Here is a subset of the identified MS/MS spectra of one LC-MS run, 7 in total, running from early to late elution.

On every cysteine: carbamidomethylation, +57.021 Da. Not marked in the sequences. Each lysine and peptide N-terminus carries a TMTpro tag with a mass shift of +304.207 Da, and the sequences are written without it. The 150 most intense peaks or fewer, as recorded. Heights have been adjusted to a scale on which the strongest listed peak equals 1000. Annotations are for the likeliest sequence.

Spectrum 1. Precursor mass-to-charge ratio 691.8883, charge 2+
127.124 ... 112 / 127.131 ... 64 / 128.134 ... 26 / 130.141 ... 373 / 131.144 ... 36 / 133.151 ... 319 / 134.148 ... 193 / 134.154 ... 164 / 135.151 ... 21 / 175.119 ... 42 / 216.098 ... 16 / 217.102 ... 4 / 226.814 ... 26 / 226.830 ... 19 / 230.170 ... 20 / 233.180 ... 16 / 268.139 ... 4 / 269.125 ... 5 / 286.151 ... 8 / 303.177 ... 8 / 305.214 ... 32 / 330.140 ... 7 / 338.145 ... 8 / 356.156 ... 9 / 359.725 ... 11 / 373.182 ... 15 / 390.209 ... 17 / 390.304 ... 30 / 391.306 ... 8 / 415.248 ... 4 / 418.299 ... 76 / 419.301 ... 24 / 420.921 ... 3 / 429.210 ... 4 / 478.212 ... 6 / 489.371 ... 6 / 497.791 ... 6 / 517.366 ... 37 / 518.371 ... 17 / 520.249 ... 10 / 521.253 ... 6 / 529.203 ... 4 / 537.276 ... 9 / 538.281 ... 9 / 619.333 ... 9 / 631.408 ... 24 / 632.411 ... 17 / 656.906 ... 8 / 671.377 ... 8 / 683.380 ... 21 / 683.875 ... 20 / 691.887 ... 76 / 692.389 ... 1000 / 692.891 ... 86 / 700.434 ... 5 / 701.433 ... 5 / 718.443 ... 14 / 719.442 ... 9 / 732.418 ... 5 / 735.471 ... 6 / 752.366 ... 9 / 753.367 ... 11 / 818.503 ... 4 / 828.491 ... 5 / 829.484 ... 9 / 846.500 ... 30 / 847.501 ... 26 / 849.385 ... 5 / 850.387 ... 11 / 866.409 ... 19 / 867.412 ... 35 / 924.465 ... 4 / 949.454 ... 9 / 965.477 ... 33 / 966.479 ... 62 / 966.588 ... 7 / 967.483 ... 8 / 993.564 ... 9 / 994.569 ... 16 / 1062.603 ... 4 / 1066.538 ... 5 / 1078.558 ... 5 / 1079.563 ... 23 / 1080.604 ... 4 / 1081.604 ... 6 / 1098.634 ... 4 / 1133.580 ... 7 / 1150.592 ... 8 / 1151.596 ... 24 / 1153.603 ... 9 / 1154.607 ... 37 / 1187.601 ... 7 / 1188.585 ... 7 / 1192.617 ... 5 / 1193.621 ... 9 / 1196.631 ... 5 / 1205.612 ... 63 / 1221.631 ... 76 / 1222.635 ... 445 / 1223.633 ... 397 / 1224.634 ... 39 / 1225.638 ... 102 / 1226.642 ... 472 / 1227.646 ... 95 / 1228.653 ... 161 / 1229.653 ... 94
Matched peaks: 175.119 [y1] | 303.177 [y2] | 390.209 [y3] | 537.276 [y4] | 752.366 [y6] | 866.409 [y7] | 965.477 [y8] | 418.299 [b1] | 517.366 [b2] | 631.408 [b3] | 718.443 [b4] | 846.500 [b5] | 993.564 [b6] | 1080.604 [b7] | 286.151 [y2-NH3] | 373.182 [y3-NH3] | 520.249 [y4-NH3] | 849.385 [y7-NH3] | 700.434 [b4-H2O] | 828.491 [b5-H2O] | 390.304 [a1] | 489.371 [a2] | 818.503 [a5] | 683.380 [prec-NH3^2+] | 691.887 [prec^2+] | 305.214 [whole tag] | 127.124 [reporter ion] | 127.131 [reporter ion] | 128.134 [reporter ion] | 130.141 [reporter ion] | 131.144 [reporter ion] | 133.151 [reporter ion] | 134.148 [reporter ion] | 134.154 [reporter ion] | 135.151 [reporter ion] | 391.306 [a1 isotope] | 419.301 [b1 isotope] | 518.371 [b2 isotope] | 521.253 [y4-NH3 isotope] | 632.411 [b3 isotope] | 719.442 [b4 isotope] | 847.501 [b5 isotope]
Candidate sequences: {"LVNSQFSQR": "99%"}

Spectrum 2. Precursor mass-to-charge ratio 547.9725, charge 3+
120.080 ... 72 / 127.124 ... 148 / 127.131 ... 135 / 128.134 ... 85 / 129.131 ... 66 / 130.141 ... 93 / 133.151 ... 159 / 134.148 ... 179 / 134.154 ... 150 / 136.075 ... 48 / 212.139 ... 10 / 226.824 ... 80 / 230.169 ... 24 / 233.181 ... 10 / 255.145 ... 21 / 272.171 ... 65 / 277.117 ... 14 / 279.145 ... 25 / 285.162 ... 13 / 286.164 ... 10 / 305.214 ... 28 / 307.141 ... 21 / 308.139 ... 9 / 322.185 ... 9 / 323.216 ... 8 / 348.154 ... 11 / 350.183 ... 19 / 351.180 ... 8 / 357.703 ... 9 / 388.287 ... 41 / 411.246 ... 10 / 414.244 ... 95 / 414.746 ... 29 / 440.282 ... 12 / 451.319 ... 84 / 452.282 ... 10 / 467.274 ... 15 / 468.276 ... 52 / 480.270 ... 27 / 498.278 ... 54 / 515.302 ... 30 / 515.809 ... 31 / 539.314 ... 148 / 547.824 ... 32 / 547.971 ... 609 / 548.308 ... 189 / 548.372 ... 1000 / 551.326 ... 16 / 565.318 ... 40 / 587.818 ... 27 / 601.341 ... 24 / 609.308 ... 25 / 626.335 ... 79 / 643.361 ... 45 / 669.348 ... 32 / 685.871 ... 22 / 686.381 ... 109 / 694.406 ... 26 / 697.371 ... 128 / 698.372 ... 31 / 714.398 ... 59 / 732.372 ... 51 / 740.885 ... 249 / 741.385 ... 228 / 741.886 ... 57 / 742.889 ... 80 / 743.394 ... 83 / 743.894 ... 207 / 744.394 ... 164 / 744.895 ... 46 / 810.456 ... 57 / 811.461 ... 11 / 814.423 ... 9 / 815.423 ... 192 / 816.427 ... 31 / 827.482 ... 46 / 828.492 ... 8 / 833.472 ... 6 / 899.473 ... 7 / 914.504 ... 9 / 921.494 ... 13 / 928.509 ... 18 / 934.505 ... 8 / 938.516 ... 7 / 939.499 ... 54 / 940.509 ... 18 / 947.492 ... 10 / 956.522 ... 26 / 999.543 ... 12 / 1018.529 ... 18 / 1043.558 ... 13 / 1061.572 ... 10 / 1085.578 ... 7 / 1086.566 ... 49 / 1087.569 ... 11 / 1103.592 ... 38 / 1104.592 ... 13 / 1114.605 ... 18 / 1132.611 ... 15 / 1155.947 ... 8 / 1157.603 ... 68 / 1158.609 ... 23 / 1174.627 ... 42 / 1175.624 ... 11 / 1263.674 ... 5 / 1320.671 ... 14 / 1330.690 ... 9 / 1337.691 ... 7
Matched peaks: 272.171 [y2] | 515.302 [y4] | 643.361 [y5] | 322.185 [y5^2+] | 714.398 [y6] | 357.703 [y6^2+] | 827.482 [y7] | 414.244 [y7^2+] | 956.522 [y8] | 1103.592 [y9] | 1174.627 [y10] | 587.818 [y10^2+] | 468.276 [b1] | 539.314 [b2] | 686.381 [b3] | 815.423 [b4] | 928.509 [b5] | 999.543 [b6] | 685.871 [b9^2+] | 255.145 [y2-NH3] | 411.246 [y3-NH3] | 498.278 [y4-NH3] | 626.335 [y5-NH3] | 697.371 [y6-NH3] | 810.456 [y7-NH3] | 938.516 [y8-H2O] | 939.499 [y8-NH3] | 1085.578 [y9-H2O] | 1086.566 [y9-NH3] | 1157.603 [y10-NH3] | 440.282 [a1] | 547.971 [prec^3+] | 277.117 [internal FE] | 348.154 [internal AFE] | 120.080 [immonium F] | 136.075 [immonium Y] | 305.214 [whole tag] | 127.124 [reporter ion] | 127.131 [reporter ion] | 128.134 [reporter ion] | 129.131 [reporter ion] | 130.141 [reporter ion] | 133.151 [reporter ion] | 134.148 [reporter ion] | 134.154 [reporter ion] | 414.746 [y7^2+ isotope] | 548.308 [prec^3+ isotope] | 698.372 [y6-NH3 isotope] | 811.461 [y7-NH3 isotope] | 816.427 [b4 isotope] | 828.492 [y7 isotope] | 940.509 [y8-NH3 isotope] | 1087.569 [y9-NH3 isotope] | 1104.592 [y9 isotope] | 1158.609 [y10-NH3 isotope] | 1175.624 [y10 isotope]
Candidate sequences: {"YAFELAQSRPR": "99%"}

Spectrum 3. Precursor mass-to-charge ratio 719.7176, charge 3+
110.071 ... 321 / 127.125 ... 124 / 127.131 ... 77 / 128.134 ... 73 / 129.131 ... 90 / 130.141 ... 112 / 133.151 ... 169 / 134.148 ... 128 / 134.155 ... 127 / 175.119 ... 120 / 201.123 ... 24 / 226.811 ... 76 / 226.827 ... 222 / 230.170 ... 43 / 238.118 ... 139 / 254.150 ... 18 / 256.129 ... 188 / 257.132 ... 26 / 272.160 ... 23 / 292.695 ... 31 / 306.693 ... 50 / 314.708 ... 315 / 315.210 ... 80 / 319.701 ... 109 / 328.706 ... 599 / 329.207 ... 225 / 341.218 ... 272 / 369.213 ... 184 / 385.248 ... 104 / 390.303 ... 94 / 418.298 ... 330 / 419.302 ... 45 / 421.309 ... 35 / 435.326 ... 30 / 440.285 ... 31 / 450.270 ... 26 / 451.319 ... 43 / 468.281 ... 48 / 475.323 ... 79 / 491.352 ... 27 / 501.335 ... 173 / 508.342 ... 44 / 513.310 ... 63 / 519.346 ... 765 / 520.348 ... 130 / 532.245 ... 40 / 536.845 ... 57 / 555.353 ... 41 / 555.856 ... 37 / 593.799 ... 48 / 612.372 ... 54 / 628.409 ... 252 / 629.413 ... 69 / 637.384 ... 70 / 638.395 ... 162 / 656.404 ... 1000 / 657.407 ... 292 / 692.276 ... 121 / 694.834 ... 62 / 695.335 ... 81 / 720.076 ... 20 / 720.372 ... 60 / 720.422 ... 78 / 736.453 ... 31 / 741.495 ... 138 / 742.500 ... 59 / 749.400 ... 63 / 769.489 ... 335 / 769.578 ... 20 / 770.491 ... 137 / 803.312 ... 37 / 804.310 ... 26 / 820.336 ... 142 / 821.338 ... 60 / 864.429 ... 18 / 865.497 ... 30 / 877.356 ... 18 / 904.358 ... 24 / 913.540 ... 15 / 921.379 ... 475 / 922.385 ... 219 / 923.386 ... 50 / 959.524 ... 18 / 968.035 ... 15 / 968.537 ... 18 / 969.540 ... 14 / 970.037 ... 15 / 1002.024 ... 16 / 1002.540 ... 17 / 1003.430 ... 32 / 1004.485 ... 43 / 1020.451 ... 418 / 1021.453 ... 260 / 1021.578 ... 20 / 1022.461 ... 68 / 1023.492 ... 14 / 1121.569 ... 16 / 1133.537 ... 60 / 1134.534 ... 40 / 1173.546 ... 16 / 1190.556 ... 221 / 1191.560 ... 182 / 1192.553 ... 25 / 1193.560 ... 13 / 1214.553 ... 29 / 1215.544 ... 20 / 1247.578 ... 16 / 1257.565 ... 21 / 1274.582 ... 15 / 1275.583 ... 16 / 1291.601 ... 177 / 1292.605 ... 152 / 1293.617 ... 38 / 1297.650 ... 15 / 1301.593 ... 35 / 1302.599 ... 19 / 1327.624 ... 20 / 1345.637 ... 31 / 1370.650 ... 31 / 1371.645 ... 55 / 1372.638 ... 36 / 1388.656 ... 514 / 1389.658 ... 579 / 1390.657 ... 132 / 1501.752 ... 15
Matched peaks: 175.119 [y1] | 532.245 [y4] | 692.276 [y5] | 820.336 [y6] | 921.379 [y7] | 1020.451 [y8] | 1133.537 [y9] | 1190.556 [y10] | 1291.601 [y11] | 1388.656 [y12] | 694.834 [y12^2+] | 1501.752 [y13] | 418.298 [b1] | 519.346 [b2] | 656.404 [b3] | 328.706 [b3^2+] | 769.489 [b4] | 385.248 [b4^2+] | 803.312 [y6-NH3] | 904.358 [y7-NH3] | 1003.430 [y8-NH3] | 1274.582 [y11-NH3] | 1370.650 [y12-H2O] | 501.335 [b2-H2O] | 638.395 [b3-H2O] | 319.701 [b3-H2O^2+] | 390.303 [a1] | 491.352 [a2] | 628.409 [a3] | 741.495 [a4] | 201.123 [internal VT] | 238.118 [internal PTG-H2O] | 254.150 [internal TGI-H2O] | 256.129 [internal PTG] | 272.160 [internal TGI] | 369.213 [internal IPTG] | 468.281 [internal PTGIV] | 110.071 [immonium H] | 127.125 [reporter ion] | 127.131 [reporter ion] | 128.134 [reporter ion] | 129.131 [reporter ion] | 130.141 [reporter ion] | 133.151 [reporter ion] | 134.148 [reporter ion] | 134.155 [reporter ion] | 257.132 [internal PTG isotope] | 329.207 [b3^2+ isotope] | 419.302 [b1 isotope] | 520.348 [b2 isotope] | 629.413 [a3 isotope] | 657.407 [b3 isotope] | 695.335 [y12^2+ isotope] | 742.500 [a4 isotope] | 770.491 [b4 isotope] | 804.310 [y6-NH3 isotope] | 821.338 [y6 isotope] | 922.385 [y7 isotope] | 923.386 [y7 2nd isotope] | 1021.453 [y8 isotope] | 1022.461 [y8 2nd isotope] | 1134.534 [y9 isotope] | 1191.560 [y10 isotope] | 1192.553 [y10 2nd isotope] | 1193.560 [y10 3rd isotope] | 1275.583 [y11-NH3 isotope] | 1292.605 [y11 isotope] | 1293.617 [y11 2nd isotope] | 1389.658 [y12 isotope] | 1390.657 [y12 2nd isotope]
Candidate sequences: {"ITHIPTGIVTQCQNDR": "99%"}

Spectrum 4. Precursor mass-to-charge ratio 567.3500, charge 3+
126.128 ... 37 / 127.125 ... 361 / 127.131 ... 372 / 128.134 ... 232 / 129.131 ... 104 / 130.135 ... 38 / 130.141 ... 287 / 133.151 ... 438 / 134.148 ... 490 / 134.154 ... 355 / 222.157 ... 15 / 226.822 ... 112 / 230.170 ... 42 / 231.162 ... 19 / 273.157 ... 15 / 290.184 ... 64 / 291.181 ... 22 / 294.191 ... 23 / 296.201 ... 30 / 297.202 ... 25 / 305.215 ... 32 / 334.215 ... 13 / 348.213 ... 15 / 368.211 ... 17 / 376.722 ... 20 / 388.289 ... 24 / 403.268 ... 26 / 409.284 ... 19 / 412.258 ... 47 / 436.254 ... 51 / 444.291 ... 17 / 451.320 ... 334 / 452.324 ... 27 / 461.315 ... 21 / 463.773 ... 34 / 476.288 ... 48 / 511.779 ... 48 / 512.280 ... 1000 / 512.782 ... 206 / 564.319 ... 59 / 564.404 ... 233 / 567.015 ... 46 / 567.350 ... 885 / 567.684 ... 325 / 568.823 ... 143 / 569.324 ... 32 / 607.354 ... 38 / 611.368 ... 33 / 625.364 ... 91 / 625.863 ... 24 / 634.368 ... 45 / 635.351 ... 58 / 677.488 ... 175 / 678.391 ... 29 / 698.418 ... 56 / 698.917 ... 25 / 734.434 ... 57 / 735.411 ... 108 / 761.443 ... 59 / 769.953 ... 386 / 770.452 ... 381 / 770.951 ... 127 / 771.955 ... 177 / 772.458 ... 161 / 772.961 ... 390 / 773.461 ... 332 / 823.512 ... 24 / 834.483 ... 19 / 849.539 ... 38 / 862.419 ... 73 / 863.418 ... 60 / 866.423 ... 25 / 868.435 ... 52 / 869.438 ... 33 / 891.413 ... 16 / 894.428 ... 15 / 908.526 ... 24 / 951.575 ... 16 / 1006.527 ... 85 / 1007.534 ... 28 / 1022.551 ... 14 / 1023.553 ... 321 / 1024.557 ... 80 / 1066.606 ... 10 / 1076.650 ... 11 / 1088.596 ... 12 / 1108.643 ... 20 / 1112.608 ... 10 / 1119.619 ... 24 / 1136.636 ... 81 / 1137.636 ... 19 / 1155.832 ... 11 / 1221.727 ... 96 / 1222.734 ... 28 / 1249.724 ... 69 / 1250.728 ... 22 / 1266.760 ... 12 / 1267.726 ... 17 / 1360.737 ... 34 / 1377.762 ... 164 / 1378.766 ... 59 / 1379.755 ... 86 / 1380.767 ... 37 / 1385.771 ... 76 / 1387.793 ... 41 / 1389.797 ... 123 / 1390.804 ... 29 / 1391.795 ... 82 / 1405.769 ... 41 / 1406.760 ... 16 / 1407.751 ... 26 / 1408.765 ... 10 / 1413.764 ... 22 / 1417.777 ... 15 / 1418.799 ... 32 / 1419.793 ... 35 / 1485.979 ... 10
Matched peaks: 451.320 [y1] | 564.404 [y2] | 677.488 [y3] | 849.539 [y5] | 461.315 [b1] | 231.162 [b1^2+] | 348.213 [b3^2+] | 376.722 [b4^2+] | 908.526 [b6] | 1023.553 [b7] | 512.280 [b7^2+] | 1136.636 [b8] | 1249.724 [b9] | 625.364 [b9^2+] | 1221.727 [y9-H2O] | 607.354 [b2-NH3] | 678.391 [b3-NH3] | 735.411 [b4-NH3] | 368.211 [b4-NH3^2+] | 834.483 [b5-NH3] | 1006.527 [b7-NH3] | 1119.619 [b8-NH3] | 1108.643 [a8] | 567.350 [prec^3+] | 305.215 [whole tag] | 126.128 [reporter ion] | 127.125 [reporter ion] | 127.131 [reporter ion] | 128.134 [reporter ion] | 129.131 [reporter ion] | 130.135 [reporter ion] | 130.141 [reporter ion] | 133.151 [reporter ion] | 134.148 [reporter ion] | 134.154 [reporter ion] | 452.324 [y1 isotope] | 512.782 [b7^2+ isotope] | 567.684 [prec^3+ isotope] | 625.863 [b9^2+ isotope] | 1007.534 [b7-NH3 isotope] | 1024.557 [b7 isotope] | 1137.636 [b8 isotope] | 1222.734 [y9-H2O isotope] | 1250.728 [b9 isotope]
Candidate sequences: {"RYAGVGDIIK": "99%"}

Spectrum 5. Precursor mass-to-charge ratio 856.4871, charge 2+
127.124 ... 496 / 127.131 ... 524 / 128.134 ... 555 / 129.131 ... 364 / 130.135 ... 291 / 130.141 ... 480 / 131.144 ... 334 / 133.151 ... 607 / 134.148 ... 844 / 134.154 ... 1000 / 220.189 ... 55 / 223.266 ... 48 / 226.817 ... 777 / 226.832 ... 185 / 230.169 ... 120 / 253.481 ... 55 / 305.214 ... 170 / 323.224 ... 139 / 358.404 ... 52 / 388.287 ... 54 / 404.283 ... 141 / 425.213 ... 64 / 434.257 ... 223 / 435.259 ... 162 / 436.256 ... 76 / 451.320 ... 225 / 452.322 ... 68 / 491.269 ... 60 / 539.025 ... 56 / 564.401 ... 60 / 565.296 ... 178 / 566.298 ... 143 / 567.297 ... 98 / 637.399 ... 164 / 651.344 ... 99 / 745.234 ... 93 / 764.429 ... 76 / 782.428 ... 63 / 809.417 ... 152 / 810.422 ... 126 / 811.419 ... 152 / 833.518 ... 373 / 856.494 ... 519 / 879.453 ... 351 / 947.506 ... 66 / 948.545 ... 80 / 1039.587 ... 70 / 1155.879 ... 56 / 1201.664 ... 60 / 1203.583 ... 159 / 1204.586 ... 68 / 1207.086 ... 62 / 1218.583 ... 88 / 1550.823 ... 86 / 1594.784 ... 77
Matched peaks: 451.320 [y1] | 637.399 [y2] | 833.518 [y4] | 948.545 [y5] | 436.256 [b1] | 651.344 [b3] | 764.429 [b4] | 879.453 [b5] | 305.214 [whole tag] | 127.124 [reporter ion] | 127.131 [reporter ion] | 128.134 [reporter ion] | 129.131 [reporter ion] | 130.135 [reporter ion] | 130.141 [reporter ion] | 131.144 [reporter ion] | 133.151 [reporter ion] | 134.148 [reporter ion] | 134.154 [reporter ion] | 452.322 [y1 isotope]
Candidate sequences: {"MTNIDPVWK": "99%"}

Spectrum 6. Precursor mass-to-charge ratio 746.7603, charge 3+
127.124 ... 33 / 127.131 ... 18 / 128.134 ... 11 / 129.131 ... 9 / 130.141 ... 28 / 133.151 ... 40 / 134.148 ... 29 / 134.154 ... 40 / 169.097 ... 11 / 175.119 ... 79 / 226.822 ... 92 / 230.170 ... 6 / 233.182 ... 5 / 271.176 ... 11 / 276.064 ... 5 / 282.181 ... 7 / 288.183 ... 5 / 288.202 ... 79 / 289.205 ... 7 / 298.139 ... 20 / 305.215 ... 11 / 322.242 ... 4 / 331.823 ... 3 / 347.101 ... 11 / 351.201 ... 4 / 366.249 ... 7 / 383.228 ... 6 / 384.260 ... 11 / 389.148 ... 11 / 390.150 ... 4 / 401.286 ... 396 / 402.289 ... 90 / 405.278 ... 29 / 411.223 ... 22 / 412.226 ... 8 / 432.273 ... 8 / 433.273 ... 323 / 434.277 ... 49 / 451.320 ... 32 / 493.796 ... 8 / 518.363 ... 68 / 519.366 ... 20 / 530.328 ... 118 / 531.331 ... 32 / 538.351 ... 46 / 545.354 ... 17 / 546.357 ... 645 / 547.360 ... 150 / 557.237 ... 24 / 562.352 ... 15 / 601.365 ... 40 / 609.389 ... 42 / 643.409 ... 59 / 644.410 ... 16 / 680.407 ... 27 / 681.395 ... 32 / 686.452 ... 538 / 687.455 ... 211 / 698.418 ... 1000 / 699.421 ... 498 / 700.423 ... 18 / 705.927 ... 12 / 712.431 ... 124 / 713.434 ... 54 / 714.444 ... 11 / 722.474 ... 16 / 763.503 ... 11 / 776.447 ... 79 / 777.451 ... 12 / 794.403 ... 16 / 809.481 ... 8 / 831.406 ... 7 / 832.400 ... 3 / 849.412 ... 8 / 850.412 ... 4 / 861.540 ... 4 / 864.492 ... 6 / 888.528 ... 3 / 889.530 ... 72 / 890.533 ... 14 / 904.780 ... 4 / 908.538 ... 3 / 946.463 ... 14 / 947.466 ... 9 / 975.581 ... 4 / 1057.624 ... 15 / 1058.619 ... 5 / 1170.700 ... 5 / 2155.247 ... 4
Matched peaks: 451.320 [y1] | 538.351 [y2] | 609.389 [y3] | 722.474 [y4] | 908.538 [y6] | 562.352 [b3] | 776.447 [b5] | 889.530 [b6] | 1057.624 [b8] | 1170.700 [b9] | 643.409 [b4-H2O] | 861.540 [a6] | 305.215 [whole tag] | 127.124 [reporter ion] | 127.131 [reporter ion] | 128.134 [reporter ion] | 129.131 [reporter ion] | 130.141 [reporter ion] | 133.151 [reporter ion] | 134.148 [reporter ion] | 134.154 [reporter ion] | 644.410 [b4-H2O isotope] | 777.451 [b5 isotope] | 890.533 [b6 isotope] | 1058.619 [b8 isotope]
Candidate sequences: {"GTVVDIPALCDALASK": "90%"}

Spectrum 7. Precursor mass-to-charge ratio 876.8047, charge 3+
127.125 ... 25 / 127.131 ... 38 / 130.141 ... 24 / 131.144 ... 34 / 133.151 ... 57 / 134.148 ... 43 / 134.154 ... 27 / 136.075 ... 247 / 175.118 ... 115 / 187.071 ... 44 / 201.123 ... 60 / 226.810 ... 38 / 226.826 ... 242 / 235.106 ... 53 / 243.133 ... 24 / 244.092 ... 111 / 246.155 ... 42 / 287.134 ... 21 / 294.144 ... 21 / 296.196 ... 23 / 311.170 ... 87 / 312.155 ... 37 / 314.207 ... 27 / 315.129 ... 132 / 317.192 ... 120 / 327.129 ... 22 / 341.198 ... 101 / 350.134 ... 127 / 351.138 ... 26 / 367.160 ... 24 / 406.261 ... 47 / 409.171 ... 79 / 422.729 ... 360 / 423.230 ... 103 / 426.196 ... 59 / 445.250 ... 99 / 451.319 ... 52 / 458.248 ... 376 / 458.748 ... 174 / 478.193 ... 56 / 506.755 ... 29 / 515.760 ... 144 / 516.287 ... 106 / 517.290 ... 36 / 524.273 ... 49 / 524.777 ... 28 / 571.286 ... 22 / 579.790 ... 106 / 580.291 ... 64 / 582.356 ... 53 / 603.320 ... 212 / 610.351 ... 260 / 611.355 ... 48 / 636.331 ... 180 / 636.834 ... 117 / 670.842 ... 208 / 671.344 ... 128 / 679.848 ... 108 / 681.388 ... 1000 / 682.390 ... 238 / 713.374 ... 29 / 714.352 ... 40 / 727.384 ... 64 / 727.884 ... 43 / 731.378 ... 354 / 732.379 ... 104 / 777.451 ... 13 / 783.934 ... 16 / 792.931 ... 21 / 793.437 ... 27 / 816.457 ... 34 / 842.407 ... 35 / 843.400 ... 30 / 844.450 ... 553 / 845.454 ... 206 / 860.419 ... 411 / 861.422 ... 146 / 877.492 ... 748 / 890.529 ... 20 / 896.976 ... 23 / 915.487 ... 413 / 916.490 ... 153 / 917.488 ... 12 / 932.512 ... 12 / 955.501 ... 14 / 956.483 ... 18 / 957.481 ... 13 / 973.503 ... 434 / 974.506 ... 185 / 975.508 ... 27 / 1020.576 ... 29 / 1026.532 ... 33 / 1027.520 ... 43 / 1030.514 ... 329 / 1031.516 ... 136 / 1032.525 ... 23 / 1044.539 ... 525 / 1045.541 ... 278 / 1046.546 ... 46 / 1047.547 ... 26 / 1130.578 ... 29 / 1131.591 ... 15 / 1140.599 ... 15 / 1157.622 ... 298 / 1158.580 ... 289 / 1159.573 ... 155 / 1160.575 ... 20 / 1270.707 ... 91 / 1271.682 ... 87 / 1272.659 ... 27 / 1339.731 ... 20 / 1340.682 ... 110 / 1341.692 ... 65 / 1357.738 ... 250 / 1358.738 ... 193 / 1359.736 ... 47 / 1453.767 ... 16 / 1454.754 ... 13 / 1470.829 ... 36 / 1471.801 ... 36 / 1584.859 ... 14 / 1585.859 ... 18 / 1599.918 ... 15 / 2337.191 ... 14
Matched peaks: 175.118 [y1] | 246.155 [y2] | 317.192 [y3] | 445.250 [y4] | 516.287 [y5] | 603.320 [y6] | 731.378 [y7] | 860.419 [y8] | 973.503 [y9] | 1044.539 [y10] | 1157.622 [y11] | 1270.707 [y12] | 1357.738 [y13] | 1470.829 [y14] | 406.261 [b1] | 610.351 [b3] | 681.388 [b4] | 844.450 [b5] | 915.487 [b6] | 1030.514 [b7] | 1158.580 [b8] | 1584.859 [b12] | 713.374 [y7-H2O] | 714.352 [y7-NH3] | 842.407 [y8-H2O] | 843.400 [y8-NH3] | 955.501 [y9-H2O] | 956.483 [y9-NH3] | 1026.532 [y10-H2O] | 1027.520 [y10-NH3] | 1140.599 [y11-NH3] | 1339.731 [y13-H2O] | 1340.682 [b10-H2O] | 1453.767 [b11-H2O] | 582.356 [a3] | 816.457 [a5] | 1130.578 [a8] | 187.071 [internal AD] | 201.123 [internal IS] | 235.106 [internal AY] | 243.133 [internal LE] | 244.092 [internal DQ] | 287.134 [internal QSA] | 296.196 [internal ISL-H2O] | 314.207 [internal ISL] | 315.129 [internal ADQ] | 350.134 [internal YAD] | 478.193 [internal YADQ] | 136.075 [immonium Y] | 127.125 [reporter ion] | 127.131 [reporter ion] | 130.141 [reporter ion] | 131.144 [reporter ion] | 133.151 [reporter ion] | 134.148 [reporter ion] | 134.154 [reporter ion] | 351.138 [internal YAD isotope] | 517.290 [y5 isotope] | 611.355 [b3 isotope] | 682.390 [b4 isotope] | 732.379 [y7 isotope] | 845.454 [b5 isotope] | 861.422 [y8 isotope] | 916.490 [b6 isotope] | 917.488 [b6 2nd isotope] | 957.481 [y9-NH3 isotope] | 974.506 [y9 isotope] | 975.508 [y9 2nd isotope] | 1031.516 [b7 isotope] | 1032.525 [b7 2nd isotope] | 1045.541 [y10 isotope] | 1046.546 [y10 2nd isotope] | 1047.547 [y10 3rd isotope] | 1131.591 [a8 isotope] | 1159.573 [b8 isotope] | 1160.575 [b8 2nd isotope] | 1341.692 [b10-H2O isotope] | 1358.738 [y13 isotope] | 1359.736 [y13 2nd isotope] | 1585.859 [b12 isotope]
Candidate sequences: {"TGFAYADQISLLALEQSAQAAR": "99%"}

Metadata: Digest: trypsin. Acquisition was done on Orbitrap Fusion Lumos.